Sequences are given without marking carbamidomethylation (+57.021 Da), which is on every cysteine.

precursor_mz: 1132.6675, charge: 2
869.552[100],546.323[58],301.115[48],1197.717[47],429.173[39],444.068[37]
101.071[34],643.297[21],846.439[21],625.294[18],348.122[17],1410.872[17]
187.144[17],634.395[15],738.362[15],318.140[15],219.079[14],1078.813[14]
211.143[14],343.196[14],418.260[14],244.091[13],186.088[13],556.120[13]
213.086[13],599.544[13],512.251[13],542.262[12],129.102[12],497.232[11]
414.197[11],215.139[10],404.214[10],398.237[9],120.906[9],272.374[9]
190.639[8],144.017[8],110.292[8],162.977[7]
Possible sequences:
1. TIQDGQIVIVGTGLPLIGASLAK	90%
PTMs: none; Error: +2.3 ppm; Explained intensity: 59%; Bonds covered: 7 of 22; Measured neutral mass: 2263.320 Da
Assignments: imm. Q at 101.071 | y1-H2O at 129.102 | a2 at 187.144 | b2 at 215.139 | internal-QDG at 301.115 | b3 at 343.196 | internal-GQIV at 398.237 | internal-IQDG at 414.197 | y4 at 418.260 | internal-QDGQ at 429.173 | b5-H2O at 497.232 | y6 at 546.323 | b6-H2O at 625.294 | b6 at 643.297 | y9 at 869.552 | y13 at 1197.717

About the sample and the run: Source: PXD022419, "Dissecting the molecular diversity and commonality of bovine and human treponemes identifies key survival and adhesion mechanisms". Conditions of this sample: material: cell pellet. enzyme=trypsin. The peptides were measured on Q Exactive.